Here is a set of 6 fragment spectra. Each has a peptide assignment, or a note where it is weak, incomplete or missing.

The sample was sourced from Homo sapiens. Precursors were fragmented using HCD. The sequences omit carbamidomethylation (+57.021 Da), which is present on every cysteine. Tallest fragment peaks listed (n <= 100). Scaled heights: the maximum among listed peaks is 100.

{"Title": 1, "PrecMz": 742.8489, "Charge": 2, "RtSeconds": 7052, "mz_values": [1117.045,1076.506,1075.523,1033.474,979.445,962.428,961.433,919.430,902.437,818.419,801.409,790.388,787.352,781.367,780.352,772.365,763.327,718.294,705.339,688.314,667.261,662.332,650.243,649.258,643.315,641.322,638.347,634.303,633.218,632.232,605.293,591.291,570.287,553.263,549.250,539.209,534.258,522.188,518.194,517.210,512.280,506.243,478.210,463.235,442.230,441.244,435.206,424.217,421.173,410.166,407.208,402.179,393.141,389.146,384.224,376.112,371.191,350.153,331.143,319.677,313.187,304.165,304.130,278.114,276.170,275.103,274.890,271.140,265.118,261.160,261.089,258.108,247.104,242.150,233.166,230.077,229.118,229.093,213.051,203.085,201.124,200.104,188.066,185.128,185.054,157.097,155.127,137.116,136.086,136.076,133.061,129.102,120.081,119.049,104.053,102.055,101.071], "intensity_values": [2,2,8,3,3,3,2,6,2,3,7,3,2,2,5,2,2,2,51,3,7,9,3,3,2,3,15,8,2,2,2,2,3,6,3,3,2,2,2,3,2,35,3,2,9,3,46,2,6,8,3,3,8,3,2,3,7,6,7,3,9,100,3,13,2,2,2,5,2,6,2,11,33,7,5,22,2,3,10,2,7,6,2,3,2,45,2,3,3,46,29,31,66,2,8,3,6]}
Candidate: [+43.0058]-LFMAQALQEYNN
How sure: 99%
Mass error: +4.5 ppm
Protein's organism: Homo sapiens
Stretches of unproven order: none
Identified fragments: [(101.071, "Q immonium"), (102.055, "E immonium"), (104.053, "M immonium"), (120.081, "F immonium"), (129.102, "a1+"), (133.061, "y1+"), (136.076, "Y immonium"), (157.097, "b1+"), (185.128, "AL internal"), (200.104, "AQ internal"), (203.085, "MA internal"), (229.093, "y2-H2O+"), (230.077, "y2-NH3+"), (242.150, "LQ internal"), (247.104, "y2+"), (258.108, "QE internal"), (271.140, "AQA internal"), (276.170, "a2+"), (278.114, "YN internal"), (304.165, "b2+"), (313.187, "QAL internal"), (331.143, "MAQ internal"), (350.153, "FMA internal"), (371.191, "LQE internal"), (384.224, "AQAL internal"), (393.141, "y3-NH3+"), (402.179, "MAQA internal"), (407.208, "a3+"), (410.166, "y3+"), (421.173, "QEY internal"), (435.206, "b3+"), (441.244, "QALQ internal"), (442.230, "ALQE internal"), (478.210, "FMAQ internal"), (506.243, "b4+"), (522.188, "y4-NH3+"), (534.258, "LQEY internal"), (539.209, "y4+"), (634.303, "b5+"), (649.258, "y5-H2O+"), (650.243, "y5-NH3+"), (688.314, "b6-NH3+"), (705.339, "b6+"), (763.327, "y6-NH3+"), (780.352, "y6+"), (818.419, "b7+"), (961.433, "y8-H2O+"), (962.428, "y8-NH3+"), (979.445, "y8+"), (1075.523, "b9+")]

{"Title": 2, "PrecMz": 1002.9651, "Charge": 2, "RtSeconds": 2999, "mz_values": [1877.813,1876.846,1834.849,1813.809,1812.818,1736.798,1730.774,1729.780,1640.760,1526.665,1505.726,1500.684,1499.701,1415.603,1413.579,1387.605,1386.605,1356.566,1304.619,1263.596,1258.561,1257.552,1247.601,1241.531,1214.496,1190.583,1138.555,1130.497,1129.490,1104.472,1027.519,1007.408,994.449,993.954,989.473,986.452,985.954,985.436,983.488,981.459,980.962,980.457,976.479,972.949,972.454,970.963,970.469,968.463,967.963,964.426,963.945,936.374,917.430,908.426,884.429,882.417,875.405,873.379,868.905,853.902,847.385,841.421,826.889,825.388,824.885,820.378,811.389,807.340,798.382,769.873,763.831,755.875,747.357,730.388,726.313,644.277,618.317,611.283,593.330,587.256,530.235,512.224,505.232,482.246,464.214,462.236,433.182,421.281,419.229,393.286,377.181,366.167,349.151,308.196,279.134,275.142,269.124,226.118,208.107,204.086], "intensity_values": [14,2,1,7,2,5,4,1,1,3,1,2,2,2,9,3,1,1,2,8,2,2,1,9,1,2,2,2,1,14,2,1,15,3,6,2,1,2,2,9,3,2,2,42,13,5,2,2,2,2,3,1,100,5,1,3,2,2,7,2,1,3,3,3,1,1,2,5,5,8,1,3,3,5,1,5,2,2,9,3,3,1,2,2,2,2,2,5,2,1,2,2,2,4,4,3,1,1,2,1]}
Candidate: [+43.0058]-QPPLLGDHPAEYGGPHGGY
How sure: 99%
Mass error: +1.5 ppm
Protein's organism: Homo sapiens
Stretches of unproven order: P9-A10, H16-Y19
Identified fragments: [(269.124, "b2+"), (308.196, "PPL internal"), (349.151, "b3-NH3+"), (421.281, "PPLL internal"), (433.182, "y4+"), (462.236, "b4-NH3+"), (530.235, "y5+"), (587.256, "y6+"), (593.330, "PPLLGD internal"), (644.277, "y7+"), (763.831, "y15++"), (807.340, "y8+"), (820.378, "y16++"), (868.905, "y17++"), (875.405, "b17-NH3++"), (884.429, "b8-NH3+"), (908.426, "y18-H2O++"), (917.430, "y18++"), (936.374, "y9+"), (993.954, "prec-H2O++"), (994.449, "prec-NH3++"), (1104.472, "y11+"), (1241.531, "y12+"), (1356.566, "y13+"), (1413.579, "y14+"), (1526.665, "y15+"), (1736.798, "y17+")]

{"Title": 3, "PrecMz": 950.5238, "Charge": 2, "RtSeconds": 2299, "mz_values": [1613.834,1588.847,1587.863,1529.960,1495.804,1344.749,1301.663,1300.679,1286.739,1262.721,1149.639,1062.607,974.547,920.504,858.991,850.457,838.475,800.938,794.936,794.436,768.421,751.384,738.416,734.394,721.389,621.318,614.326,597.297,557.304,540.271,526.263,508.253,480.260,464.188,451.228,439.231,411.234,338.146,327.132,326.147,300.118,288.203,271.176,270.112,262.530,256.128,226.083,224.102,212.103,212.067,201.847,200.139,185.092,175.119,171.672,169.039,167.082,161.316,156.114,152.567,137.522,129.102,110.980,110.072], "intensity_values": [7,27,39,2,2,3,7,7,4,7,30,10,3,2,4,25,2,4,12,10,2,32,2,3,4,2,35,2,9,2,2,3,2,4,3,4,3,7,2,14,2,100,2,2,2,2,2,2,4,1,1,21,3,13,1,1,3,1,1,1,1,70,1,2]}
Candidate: [+42.0106]-AAKPNNLSLVVHGPGDLR
How sure: 99%
Mass error: +0.2 ppm
Protein's organism: Homo sapiens
Stretches of unproven order: A1-A2, P4-N6, L9-V10, P14-D16
Identified fragments: [(110.072, "H immonium"), (167.082, "b2-H2O+"), (175.119, "y1+"), (185.092, "b2+"), (200.139, "AK internal"), (212.103, "PN internal"), (271.176, "y2-NH3+"), (288.203, "y2+"), (326.147, "PNN internal"), (327.132, "GPGD internal"), (411.234, "AKPN internal"), (439.231, "PNNL internal"), (526.263, "PNNLS internal"), (557.304, "y5+"), (597.297, "y6-NH3+"), (614.326, "y6+"), (751.384, "y7+"), (794.436, "y15++"), (794.936, "y15++ M+1"), (850.457, "y8+"), (1062.607, "y10+"), (1149.639, "y11+"), (1262.721, "y12+"), (1587.863, "y15+")]

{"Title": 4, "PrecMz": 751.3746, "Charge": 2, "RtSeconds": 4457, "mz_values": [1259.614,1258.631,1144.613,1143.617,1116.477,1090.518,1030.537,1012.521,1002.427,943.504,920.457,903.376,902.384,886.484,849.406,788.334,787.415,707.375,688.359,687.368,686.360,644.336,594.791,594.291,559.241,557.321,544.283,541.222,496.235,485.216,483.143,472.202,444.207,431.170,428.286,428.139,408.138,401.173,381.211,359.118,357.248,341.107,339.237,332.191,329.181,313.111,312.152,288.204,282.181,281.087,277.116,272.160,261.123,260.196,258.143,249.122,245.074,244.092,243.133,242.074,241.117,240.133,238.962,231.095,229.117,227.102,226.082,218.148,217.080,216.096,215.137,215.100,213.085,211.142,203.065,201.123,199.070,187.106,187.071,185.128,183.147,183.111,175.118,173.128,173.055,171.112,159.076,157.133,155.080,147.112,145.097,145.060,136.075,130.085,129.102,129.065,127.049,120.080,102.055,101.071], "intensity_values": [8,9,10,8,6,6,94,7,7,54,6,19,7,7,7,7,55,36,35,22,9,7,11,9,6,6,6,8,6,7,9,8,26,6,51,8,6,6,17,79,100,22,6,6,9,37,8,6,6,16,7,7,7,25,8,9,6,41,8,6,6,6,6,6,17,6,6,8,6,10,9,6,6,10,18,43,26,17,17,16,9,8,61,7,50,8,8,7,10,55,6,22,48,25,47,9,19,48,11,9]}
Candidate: N[+0.9840]GADLSGVTEEAPLK
How sure: 99%
Mass error: +2.6 ppm
Protein's organism: Homo sapiens
Stretches of unproven order: N1-G2, T9-E10
Identified fragments: [(101.071, "GA-CO internal"), (102.055, "E immonium"), (129.065, "GA internal"), (129.102, "y1-H2O+"), (130.085, "y1-NH3+"), (145.060, "a2+"), (147.112, "y1+"), (159.076, "AD-CO internal"), (173.055, "b2+"), (173.128, "LS-CO internal"), (183.111, "LS-H2O internal"), (183.147, "PL-CO internal"), (187.071, "AD internal"), (201.123, "LS internal"), (211.142, "PL internal"), (213.085, "TE-H2O internal"), (216.096, "a3+"), (226.082, "b3-H2O+"), (229.117, "DL internal"), (231.095, "TE internal"), (240.133, "LSG-H2O internal"), (244.092, "b3+"), (258.143, "LSG internal"), (260.196, "y2+"), (282.181, "APL internal"), (339.237, "y3-H2O+"), (341.107, "b4-H2O+"), (357.248, "y3+"), (359.118, "b4+"), (428.286, "y4+"), (444.207, "a5+"), (472.202, "b5+"), (541.222, "b6-H2O+"), (557.321, "y5+"), (787.415, "y7+"), (886.484, "y8+"), (943.504, "y9+"), (1012.521, "y10-H2O+"), (1030.537, "y10+"), (1143.617, "y11+"), (1144.613, "y11+ M+1")]

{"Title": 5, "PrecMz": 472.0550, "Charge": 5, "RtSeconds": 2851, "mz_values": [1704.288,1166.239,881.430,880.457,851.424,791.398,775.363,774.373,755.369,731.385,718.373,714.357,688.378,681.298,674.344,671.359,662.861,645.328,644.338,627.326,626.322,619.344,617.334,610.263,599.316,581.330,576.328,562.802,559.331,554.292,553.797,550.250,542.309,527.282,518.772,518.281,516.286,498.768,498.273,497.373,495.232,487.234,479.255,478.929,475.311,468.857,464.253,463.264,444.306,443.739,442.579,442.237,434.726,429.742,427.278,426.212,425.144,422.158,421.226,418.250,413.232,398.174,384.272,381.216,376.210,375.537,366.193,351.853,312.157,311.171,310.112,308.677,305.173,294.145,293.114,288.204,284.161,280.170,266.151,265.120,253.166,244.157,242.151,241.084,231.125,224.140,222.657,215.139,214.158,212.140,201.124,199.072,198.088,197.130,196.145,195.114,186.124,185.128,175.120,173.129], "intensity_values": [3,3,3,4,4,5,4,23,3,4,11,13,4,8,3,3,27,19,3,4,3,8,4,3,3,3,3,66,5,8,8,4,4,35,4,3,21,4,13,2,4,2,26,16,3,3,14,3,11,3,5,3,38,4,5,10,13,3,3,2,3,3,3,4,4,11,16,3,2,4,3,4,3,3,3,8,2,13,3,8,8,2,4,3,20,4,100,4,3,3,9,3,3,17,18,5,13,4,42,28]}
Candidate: QIKYEELQSLAGKHGDDLRR
How sure: 99%
Mass error: +3.9 ppm
Protein's organism: Homo sapiens
Stretches of unproven order: Q1-I2, K3-E6, L7-Q8, G15-D16, L18-R19
Identified fragments: [(173.129, "SL-CO internal"), (175.120, "y1+"), (185.128, "LA internal"), (186.124, "GK internal"), (201.124, "SL internal"), (214.158, "a2+"), (222.657, "y3++"), (224.140, "b2-H2O+"), (242.151, "b2+"), (265.120, "YE-CO internal"), (280.170, "y4++"), (293.114, "YE internal"), (351.853, "y9+++"), (366.193, "y6++"), (375.537, "y10+++"), (413.232, "y11+++"), (422.158, "YEE internal"), (425.144, "HGDD internal"), (426.212, "y7-NH3++"), (427.278, "y3-NH3+"), (434.726, "y7++"), (442.237, "y12+++"), (443.739, "b7-H2O++"), (444.306, "y3+"), (498.768, "y8++"), (516.286, "b4-NH3+"), (518.281, "y9-H2O++"), (518.772, "y9-NH3++"), (527.282, "y9++"), (542.309, "y4-NH3+"), (550.250, "KYEE internal"), (553.797, "y10-H2O++"), (554.292, "y10-NH3++"), (559.331, "y4+"), (562.802, "y10++"), (619.344, "y11++"), (644.338, "b5-H2O+"), (645.328, "b5-NH3+"), (662.861, "y12++"), (714.357, "y6-NH3+"), (718.373, "y13-NH3++"), (731.385, "y6+"), (774.373, "b6-NH3+"), (791.398, "b6+"), (851.424, "y7-NH3+")]

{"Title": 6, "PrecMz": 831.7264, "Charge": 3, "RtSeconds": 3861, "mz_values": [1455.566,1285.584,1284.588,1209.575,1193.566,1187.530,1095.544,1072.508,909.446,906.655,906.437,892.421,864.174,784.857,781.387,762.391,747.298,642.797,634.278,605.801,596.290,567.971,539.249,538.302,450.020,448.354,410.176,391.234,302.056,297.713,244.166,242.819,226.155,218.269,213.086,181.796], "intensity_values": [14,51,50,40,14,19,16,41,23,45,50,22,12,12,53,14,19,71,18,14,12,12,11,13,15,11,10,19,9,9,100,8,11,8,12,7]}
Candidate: Q[+0.9840]KGSHQISLDNPDYQQDFFPK
How sure: 75%
Other possibilities: QKGSHQISLDN[+0.9840]PDYQQDFFPK, 10%; QKGSHQ[+0.9840]ISLDNPDYQQDFFPK, 10%
Protein's organism: Homo sapiens
Identified fragments (first sequence): [(213.086, "PD internal"), (226.155, "y2-H2O+"), (244.166, "y2+"), (391.234, "y3+"), (410.176, "GSHQ internal"), (538.302, "y4+"), (596.290, "b11-H2O++"), (634.278, "y10-NH3++"), (642.797, "y10++"), (747.298, "PDYQQD internal"), (762.391, "b7-H2O+"), (781.387, "y6+"), (892.421, "y7-NH3+"), (909.446, "y7+"), (1072.508, "y8+"), (1095.544, "b10+"), (1187.530, "y9+"), (1209.575, "b11+"), (1284.588, "y10+"), (1285.584, "y10+ M+1")]